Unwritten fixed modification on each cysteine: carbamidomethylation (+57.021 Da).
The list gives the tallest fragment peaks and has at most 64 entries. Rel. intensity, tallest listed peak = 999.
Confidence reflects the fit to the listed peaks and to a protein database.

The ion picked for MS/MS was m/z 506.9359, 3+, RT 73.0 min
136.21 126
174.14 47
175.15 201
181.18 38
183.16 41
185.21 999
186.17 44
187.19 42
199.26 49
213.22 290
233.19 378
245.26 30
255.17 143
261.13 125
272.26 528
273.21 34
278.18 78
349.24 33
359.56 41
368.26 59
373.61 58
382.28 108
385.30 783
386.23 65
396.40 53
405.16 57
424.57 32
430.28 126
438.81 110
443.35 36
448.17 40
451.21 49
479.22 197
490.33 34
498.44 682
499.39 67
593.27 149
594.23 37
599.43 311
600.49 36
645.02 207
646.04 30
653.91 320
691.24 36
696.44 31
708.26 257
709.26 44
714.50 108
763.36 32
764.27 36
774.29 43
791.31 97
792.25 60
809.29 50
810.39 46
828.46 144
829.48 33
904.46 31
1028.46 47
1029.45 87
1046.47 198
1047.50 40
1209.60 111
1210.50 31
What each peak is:
175.15	y1 +R
272.26	y2 +P
385.30	y3 +L
498.44	y4 +I
599.43	y5 +T
714.50	y6 +D
828.46	y7 +N
1046.47	y8 +W[Dioxidation]
1209.60	y9 +Y
653.91	y10^2 +P
213.22	b2 +VI
691.24	b5 +PYW[Dioxidation]
255.17	y2-NH3
368.26	y3-NH3
696.44	y6-H2O
1029.45	y8-NH3
645.02	y10-H2O^2
185.21	a2
136.21	imm(Y)
386.23	y3 iso1
499.39	y4 iso1
600.49	y5 iso1
829.48	y7 iso1
1047.50	y8 iso1
1210.50	y9 iso1
Rank 1: VIPYW[Dioxidation]NDTILPR
Match probability: 0.90
Not ruled out: none found
Molecular formula: C71H107N17O20
Error: -1.3 ppm
Explained intensity: 66%
Bonds covered: 10 of 11

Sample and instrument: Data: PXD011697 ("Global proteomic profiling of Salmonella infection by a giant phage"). The sample: organism: Salmonella enterica serovar Typhimurium; material: cells; medium: M9CA medium with glucose. Digest: trypsin. Spectrometer: Orbitrap Fusion Lumos. Fragment masses are of low resolution, good to about 0.5 m/z.